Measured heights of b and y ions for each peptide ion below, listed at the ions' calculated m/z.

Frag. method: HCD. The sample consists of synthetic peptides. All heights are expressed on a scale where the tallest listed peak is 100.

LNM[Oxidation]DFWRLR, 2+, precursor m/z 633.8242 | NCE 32
175.119; 67 = y1+
228.134; 33 = b2+
288.203; 16 = y2+
389.230; 100 = y5++
444.304; 7 = y3+
446.743; 12 = y6++
577.282; 20 = y8++
777.452; 10 = y5+
892.479; 10 = y6+
979.445; 18 = b7+

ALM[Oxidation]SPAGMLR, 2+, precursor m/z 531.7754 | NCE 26
175.119; 5 = y1+
185.128; 23 = b2+
288.203; 4 = y2+
322.681; 10 = y6++
332.164; 23 = b3+
419.196; 9 = b4+
419.243; 1 = y3+
439.715; 41 = y8++
476.265; 7 = y4+
496.257; 12 = y9++
516.249; 1 = b5+
547.302; 6 = y5+
644.355; 93 = y6+
731.387; 100 = y7+
775.348; 1 = b8+
878.422; 54 = y8+

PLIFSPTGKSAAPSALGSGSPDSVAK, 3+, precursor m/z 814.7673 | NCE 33
147.113; 17 = y1+
211.144; 100 = b2+
218.150; 10 = y2+
317.218; 6 = y3+
324.228; 41 = b3+
404.250; 12 = y4+
471.297; 6 = b4+
558.329; 10 = b5+
616.330; 28 = y6+
636.825; 17 = y14++
672.344; 4 = y15++
703.362; 7 = y7+
760.384; 18 = y8+
843.936; 3 = y19++
847.416; 23 = y9+
904.437; 55 = y10+
942.987; 10 = y21++
986.503; 10 = y22++
1017.521; 21 = y11+
1060.037; 6 = y23++
1088.558; 8 = y12+
1116.579; 5 = y24++
1170.652; 14 = b12+
1175.590; 6 = y13+
1272.643; 28 = y14+
1343.680; 6 = y15+

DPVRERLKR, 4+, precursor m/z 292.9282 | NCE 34
175.119; 30 = y1+
208.653; 2 = y3++
286.519; 20 = y6+++
286.703; 7 = y4++
303.214; 5 = y2+
319.542; 100 = y7+++
332.198; 10 = b8+++
351.224; 11 = y5++
351.893; 69 = y8+++
416.298; 6 = y3+
527.336; 2 = y8++

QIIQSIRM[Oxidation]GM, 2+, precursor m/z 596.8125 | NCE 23
150.058; 6 = y1+
207.080; 4 = y2+
242.150; 72 = b2+
354.115; 11 = y3+
355.234; 27 = b3+
419.699; 22 = y7++
476.241; 34 = y8++
483.293; 7 = b4+
493.776; 4 = b8++
510.216; 54 = y4+
522.287; 8 = b9++
532.783; 2 = y9++
570.325; 5 = b5+
623.300; 23 = y5+
683.409; 3 = b6+
710.332; 100 = y6+
838.391; 79 = y7+
951.475; 95 = y8+

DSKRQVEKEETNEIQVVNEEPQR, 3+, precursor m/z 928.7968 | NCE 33
175.119; 17 = y1+
303.178; 2 = y2+
400.230; 58 = y3+
486.267; 7 = b8++
487.262; 7 = b4+
529.273; 27 = y4+
550.788; 12 = b9++
615.310; 25 = b10++
615.321; 25 = b5+
658.315; 17 = y5+
665.833; 17 = b11++
714.389; 21 = b6+
722.855; 23 = b12++
772.358; 71 = y6+
787.376; 51 = b13++
842.910; 5 = y14++
843.432; 37 = b7+
843.918; 40 = b14++
871.427; 100 = y7+
907.948; 30 = b15++
957.482; 17 = b16++
970.495; 74 = y8+
971.527; 34 = b8+
1007.016; 5 = b17++
1098.554; 85 = y9+
1100.569; 11 = b9+
1193.080; 3 = b20++
1211.638; 26 = y10+
1229.612; 6 = b10+
1330.660; 2 = b11+
1340.680; 7 = y11+
1454.723; 3 = y12+

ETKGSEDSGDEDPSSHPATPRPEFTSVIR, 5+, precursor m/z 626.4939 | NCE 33
175.119; 8 = y1+
231.098; 1 = b2+
288.203; 1 = y2+
474.303; 1 = y4+
474.761; 1 = y8++
490.940; 4 = y13+++
503.246; 1 = b5+
536.627; 4 = y14+++
565.637; 2 = y15+++
594.648; 7 = y16+++
601.338; 6 = y10++
626.999; 80 = y17+++
632.289; 2 = b6+
651.862; 4 = y11++
665.341; 11 = y18+++
687.380; 6 = y12++
708.355; 6 = y19+++
722.420; 2 = y6+
735.907; 100 = y13++
746.698; 6 = y20+++
765.705; 6 = y21+++
804.436; 9 = y14++
847.952; 8 = y15++
891.468; 9 = y16++
939.995; 10 = y17++
948.515; 3 = y8+
997.508; 1 = y18++
1006.396; 1 = b10+

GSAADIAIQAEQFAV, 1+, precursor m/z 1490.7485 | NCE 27
402.162; 20 = b5+
515.246; 36 = b6+
586.283; 100 = b7+
699.367; 73 = b8+
792.389; 40 = y7+
827.426; 50 = b9+
898.463; 60 = b10+
905.473; 20 = y8+
1027.505; 42 = b11+
1155.564; 34 = b12+
1302.632; 42 = b13+
1373.670; 21 = b14+

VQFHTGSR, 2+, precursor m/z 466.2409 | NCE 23
228.134; 57 = b2+
279.143; 6 = y5++
319.172; 8 = y3+
352.677; 30 = y6++
375.203; 8 = b3+
416.707; 27 = y7++
420.220; 21 = y4+
512.262; 5 = b4+
557.279; 33 = y5+
704.347; 100 = y6+
832.406; 7 = y7+

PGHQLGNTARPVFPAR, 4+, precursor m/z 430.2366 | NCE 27
146.574; 1 = b3++
155.081; 3 = b2+
172.108; 6 = y3++
175.119; 11 = y1+
210.603; 14 = b4++
245.642; 1 = y4++
246.156; 3 = y2+
267.145; 16 = b5++
292.140; 17 = b3+
295.656; 5 = b6++
343.209; 32 = y3+
343.703; 1 = y6++
344.849; 3 = b10+++
352.677; 9 = b7++
410.223; 4 = b12+++
420.199; 32 = b4+
457.272; 28 = y8++
459.246; 3 = b13+++
490.277; 5 = y4+
507.796; 40 = y9++
516.770; 5 = b10++
533.283; 5 = b5+
540.962; 13 = y15+++
564.817; 47 = y10++
590.305; 6 = b6+
593.328; 100 = y11++
614.831; 19 = b12++
649.870; 14 = y12++
686.398; 6 = y6+
688.365; 5 = b13++
704.347; 2 = b7+
713.899; 5 = y13++

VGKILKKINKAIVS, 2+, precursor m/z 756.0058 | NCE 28
205.118; 2 = y2+
285.192; 7 = b3+
318.202; 1 = y3+
398.276; 12 = b4+
511.360; 7 = b5+
561.890; 8 = b10++
597.408; 15 = b11++
613.913; 1 = y11++
631.377; 2 = y6+
639.455; 4 = b6+
653.950; 79 = b12++
677.961; 2 = y12++
703.484; 100 = b13++
706.472; 2 = y13++
744.461; 2 = y7+
767.550; 3 = b7+
872.556; 6 = y8+
880.634; 4 = b8+
994.677; 2 = b9+
1000.651; 4 = y9+
1113.735; 5 = y10+
1122.772; 3 = b10+
1193.809; 3 = b11+
1226.819; 2 = y11+
1306.893; 1 = b12+